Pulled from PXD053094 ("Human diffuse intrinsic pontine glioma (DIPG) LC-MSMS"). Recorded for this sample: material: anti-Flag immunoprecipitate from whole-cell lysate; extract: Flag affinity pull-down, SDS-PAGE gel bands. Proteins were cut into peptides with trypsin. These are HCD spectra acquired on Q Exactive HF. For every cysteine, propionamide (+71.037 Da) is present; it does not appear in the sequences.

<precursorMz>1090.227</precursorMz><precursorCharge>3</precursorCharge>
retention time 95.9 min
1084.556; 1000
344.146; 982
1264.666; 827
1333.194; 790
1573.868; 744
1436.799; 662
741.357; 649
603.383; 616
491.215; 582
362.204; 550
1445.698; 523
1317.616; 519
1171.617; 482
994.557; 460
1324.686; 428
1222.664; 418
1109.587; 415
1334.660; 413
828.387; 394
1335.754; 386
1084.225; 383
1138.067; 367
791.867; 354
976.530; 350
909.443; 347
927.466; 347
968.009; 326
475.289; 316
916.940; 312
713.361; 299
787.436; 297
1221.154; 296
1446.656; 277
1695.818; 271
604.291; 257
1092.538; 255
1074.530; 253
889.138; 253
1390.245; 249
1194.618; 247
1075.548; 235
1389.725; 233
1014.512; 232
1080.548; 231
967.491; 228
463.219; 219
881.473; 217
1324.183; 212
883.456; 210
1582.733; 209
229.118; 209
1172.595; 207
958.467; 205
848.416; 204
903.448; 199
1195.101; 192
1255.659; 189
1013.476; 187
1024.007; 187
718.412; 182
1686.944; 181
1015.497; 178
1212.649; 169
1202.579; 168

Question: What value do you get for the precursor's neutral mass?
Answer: 3267.659 Da, where the mass equals 3 times (m/z − 1.00728).

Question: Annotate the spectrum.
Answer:
- 362.204: y3
- 475.289: y4
- 603.383: y5
- 718.412: y6
- 881.473: y7
- 994.557: y8
- 1109.587: y9
- 1222.664: y10
- 1335.754: y11
- 1436.799: y12
- 1573.868: y13
- 787.436: y13^2+
- 1686.944: y14
- 976.530: y16^2+
- 1171.617: y19^2+
- 1221.154: y20^2+
- 1264.666: y21^2+
- 1333.194: y22^2+
- 1389.725: y23^2+
- 229.118: b2
- 344.146: b3
- 491.215: b4
- 604.291: b5
- 741.357: b6
- 828.387: b7
- 927.466: b8
- 1074.530: b9
- 1202.579: b10
- 1317.616: b11
- 1582.733: b13
- 791.867: b13^2+
- 1695.818: b14
- 848.416: b14^2+
- 916.940: b15^2+
- 1024.007: b17^2+
- 1080.548: b18^2+
- 1138.067: b19^2+
- 1194.618: b20^2+
- 1212.649: y20-NH3^2+
- 1255.659: y21-H2O^2+
- 1324.183: y22-H2O^2+
- 1324.686: y22-NH3^2+
- 909.443: b8-H2O
- 958.467: b16-H2O^2+
- 1015.497: b17-NH3^2+
- 463.219: a4
- 713.361: a6
- 1084.225: precursor-H2O^3+
- 1084.556: precursor-NH3^3+

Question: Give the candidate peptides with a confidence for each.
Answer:
1) DLDFLHSVFQDQHLHTLLDLYDKINTK - 0.98